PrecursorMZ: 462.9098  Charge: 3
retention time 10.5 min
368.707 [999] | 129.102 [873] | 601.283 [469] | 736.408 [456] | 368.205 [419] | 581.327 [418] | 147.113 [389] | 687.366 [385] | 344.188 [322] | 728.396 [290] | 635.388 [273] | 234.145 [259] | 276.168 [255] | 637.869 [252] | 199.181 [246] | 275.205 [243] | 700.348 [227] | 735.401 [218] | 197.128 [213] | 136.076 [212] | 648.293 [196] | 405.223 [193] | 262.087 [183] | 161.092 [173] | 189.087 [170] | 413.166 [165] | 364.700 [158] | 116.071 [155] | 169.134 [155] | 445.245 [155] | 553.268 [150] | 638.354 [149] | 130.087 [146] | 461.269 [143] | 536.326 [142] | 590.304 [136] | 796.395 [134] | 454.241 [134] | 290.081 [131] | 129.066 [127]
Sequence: KLEDDVPEADKK
Probability: 0.99
Mods: none; Precursor mass error: +2.7 ppm; Bond coverage: 6 of 11; Species: Cellulophaga lytica
Peak labels:
368.707 [999] (unknown) | 129.102 [873] (y1-H2O) | 601.283 [469] (b5) | 736.408 [456] (unknown) | 368.205 [419] (unknown) | 581.327 [418] (unknown) | 147.113 [389] (y1) | 687.366 [385] (y6) | 344.188 [322] (y6²⁺) | 728.396 [290] (unknown) | 635.388 [273] (unknown) | 234.145 [259] (unknown) | 276.168 [255] (unknown) | 637.869 [252] (unknown) | 199.181 [246] (unknown) | 275.205 [243] (y2) | 700.348 [227] (b6) | 735.401 [218] (unknown) | 197.128 [213] (unknown) | 136.076 [212] (unknown) | 648.293 [196] (unknown) | 405.223 [193] (unknown) | 262.087 [183] (unknown) | 161.092 [173] (unknown) | 189.087 [170] (unknown) | 413.166 [165] (int PEAD) | 364.700 [158] (unknown) | 116.071 [155] (unknown) | 169.134 [155] (unknown) | 445.245 [155] (unknown) | 553.268 [150] (unknown) | 638.354 [149] (unknown) | 130.087 [146] (y1-NH3) | 461.269 [143] (y4) | 536.326 [142] (unknown) | 590.304 [136] (y5) | 796.395 [134] (unknown) | 454.241 [134] (unknown) | 290.081 [131] (unknown) | 129.066 [127] (unknown)

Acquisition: Organisms in this study: Cellulophaga lytica and Pseudosulfitobacter pseudonitzschiae. Sample conditions: material: cells from agar colonies; medium: RMAR agar (1.2% agar). Protein digestion was performed with trypsin. Spectra were recorded on Orbitrap Exploris 480 using HCD fragmentation.